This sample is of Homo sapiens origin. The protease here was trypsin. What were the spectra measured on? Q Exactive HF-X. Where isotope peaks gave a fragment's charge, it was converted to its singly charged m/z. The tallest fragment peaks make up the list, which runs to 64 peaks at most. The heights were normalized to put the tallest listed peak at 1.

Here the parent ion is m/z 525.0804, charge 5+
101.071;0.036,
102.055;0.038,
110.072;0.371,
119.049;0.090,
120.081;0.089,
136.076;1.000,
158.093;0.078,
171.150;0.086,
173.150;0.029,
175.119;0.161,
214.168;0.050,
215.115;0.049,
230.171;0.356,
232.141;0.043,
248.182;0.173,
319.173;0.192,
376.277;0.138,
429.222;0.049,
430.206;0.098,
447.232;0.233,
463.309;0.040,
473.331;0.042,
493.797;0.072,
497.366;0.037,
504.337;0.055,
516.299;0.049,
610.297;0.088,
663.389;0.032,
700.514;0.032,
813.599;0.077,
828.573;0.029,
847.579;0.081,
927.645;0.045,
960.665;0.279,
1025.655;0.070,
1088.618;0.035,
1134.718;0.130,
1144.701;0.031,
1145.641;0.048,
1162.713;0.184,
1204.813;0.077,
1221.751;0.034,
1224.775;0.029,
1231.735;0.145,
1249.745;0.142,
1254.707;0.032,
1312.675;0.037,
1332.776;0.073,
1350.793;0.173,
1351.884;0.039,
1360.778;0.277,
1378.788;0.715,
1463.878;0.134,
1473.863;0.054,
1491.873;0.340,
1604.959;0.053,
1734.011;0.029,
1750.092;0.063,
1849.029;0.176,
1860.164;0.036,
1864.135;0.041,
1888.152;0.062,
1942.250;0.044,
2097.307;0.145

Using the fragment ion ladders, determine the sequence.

The precursor m/z of 525.0804 at charge 5+ translates to a neutral mass of 2620.366 Da.

y series, reading in from the C-terminus, initial value water plus a proton (19.018):
y1 175.119: +156.101 = R
y2 232.141: +57.022 = G
y3 319.173: +87.032 = S
y4 447.232: +128.059 = Q
y5 610.297: +163.065 = Y
MH+ exceeds the last y ion by 2011.08, corresponding to residues not identified by this step

b ladder as read from the N-terminus, with a proton (1.007) as the base:
b 1025.655: +1024.648 = residues not identified by this step
b 1162.713: +137.058 = H
b 1249.745: +87.032 = S
b 1378.788: +129.043 = E
b 1491.873: +113.085 = L/I
b 1604.959: +113.086 = L/I
b 1734.011: +129.052 = E
b 1849.029: +115.018 = D

b 1849.029 plus y 610.297 differs from the neutral mass plus two protons by 163.05 = Y

Reading, N- to C-terminus: [1024.648]HSELLEDYYQSGR (unresolved stretches are given as masses). I and L are not distinguished.

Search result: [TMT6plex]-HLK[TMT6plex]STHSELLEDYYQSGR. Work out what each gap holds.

1024.648 Da is [TMT6plex]-HLK[TMT6plex]ST, whose residues add up to 1024.644.
The whole peptide comes to 2620.365 Da, against 2620.366 measured.

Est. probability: 99%
Peak assignments: 101.071 immonium Q; 102.055 immonium E; 110.072 immonium H; 136.076 immonium Y; 158.093 y1-NH3; 175.119 y1; 215.115 y2-NH3; 230.171 intact tag; 232.141 y2; 319.173 y3; 429.222 y4-H2O; 430.206 y4-NH3; 447.232 y4; 610.297 y5; 1025.655 b5; 1134.718 a6; 1144.701 b6-H2O; 1162.713 b6; 1221.751 a7; 1231.735 b7-H2O; 1249.745 b7; 1350.793 a8; 1360.778 b8-H2O; 1378.788 b8; 1463.878 a9; 1473.863 b9-H2O; 1491.873 b9; 1604.959 b10; 1734.011 b11; 1849.029 b12